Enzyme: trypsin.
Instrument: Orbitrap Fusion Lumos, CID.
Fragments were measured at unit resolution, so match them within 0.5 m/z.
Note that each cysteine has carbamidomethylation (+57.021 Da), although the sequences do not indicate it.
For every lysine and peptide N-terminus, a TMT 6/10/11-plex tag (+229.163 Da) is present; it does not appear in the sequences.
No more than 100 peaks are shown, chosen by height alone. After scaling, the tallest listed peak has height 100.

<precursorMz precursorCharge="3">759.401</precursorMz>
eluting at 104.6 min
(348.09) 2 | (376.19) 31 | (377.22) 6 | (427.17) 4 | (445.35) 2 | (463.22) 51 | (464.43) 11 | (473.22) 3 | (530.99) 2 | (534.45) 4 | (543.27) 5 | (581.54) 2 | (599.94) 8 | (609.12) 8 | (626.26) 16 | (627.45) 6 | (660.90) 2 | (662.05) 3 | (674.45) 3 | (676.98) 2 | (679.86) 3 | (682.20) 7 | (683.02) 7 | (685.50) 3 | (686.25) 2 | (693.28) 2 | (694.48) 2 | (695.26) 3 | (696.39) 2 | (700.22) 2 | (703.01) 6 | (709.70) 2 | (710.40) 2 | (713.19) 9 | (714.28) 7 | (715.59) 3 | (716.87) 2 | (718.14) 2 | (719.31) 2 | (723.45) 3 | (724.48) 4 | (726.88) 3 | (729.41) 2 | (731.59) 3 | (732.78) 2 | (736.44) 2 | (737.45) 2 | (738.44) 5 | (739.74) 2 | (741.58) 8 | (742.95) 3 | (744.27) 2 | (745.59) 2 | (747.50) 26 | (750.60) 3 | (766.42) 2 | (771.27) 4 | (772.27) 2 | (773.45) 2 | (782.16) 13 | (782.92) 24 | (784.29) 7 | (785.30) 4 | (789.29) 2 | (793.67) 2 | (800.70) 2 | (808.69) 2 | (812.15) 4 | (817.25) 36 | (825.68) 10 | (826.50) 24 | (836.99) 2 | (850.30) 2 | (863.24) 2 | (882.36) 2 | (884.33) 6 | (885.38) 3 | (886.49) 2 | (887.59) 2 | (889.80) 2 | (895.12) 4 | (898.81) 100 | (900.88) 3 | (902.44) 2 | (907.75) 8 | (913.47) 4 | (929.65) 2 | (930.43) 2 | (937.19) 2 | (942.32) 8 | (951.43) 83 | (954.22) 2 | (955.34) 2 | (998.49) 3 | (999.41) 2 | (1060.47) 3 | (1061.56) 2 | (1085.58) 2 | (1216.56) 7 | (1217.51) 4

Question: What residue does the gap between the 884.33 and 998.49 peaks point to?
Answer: Taking the difference yields 114.16, in agreement with asparagine (N), residue mass 114.04.

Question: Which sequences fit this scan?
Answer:
1. LAEDILNSMFEASYSK (99%)

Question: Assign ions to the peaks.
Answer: 376.19 (y1) | 377.22 (y1+i) | 463.22 (y2) | 543.27 (b3) | 609.12 (b9^2 or y3-NH3) | 626.26 (y3) | 627.45 (y3+i) | 695.26 (y4-H2O) | 713.19 (y4) | 771.27 (b5) | 772.27 (b5+i) | 782.16 (b12^2) | 784.29 (y5) | 785.30 (y5+i) | 817.25 (b13-H2O^2 or b13-NH3^2) | 825.68 (b13^2) | 884.33 (b6) | 885.38 (b6+i) | 898.81 (b14-H2O^2) | 913.47 (y6) | 951.43 (b15^2) | 998.49 (b7) | 999.41 (b7+i) | 1060.47 (y7) | 1061.56 (y7+i) | 1216.56 (b9) | 1217.51 (b9+i)

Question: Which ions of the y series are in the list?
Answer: y1, y2, y3, y4, y5, y6 and y7.

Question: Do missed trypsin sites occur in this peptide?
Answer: The peptide contains none.

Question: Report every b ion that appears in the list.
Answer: b3, b5, b6, b7, b9, b12, b13 and b15.

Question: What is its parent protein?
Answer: Leucine-rich repeat flightless-interacting protein 1 (FLII, A0A0B8RTP4), residues 1085 to 1100.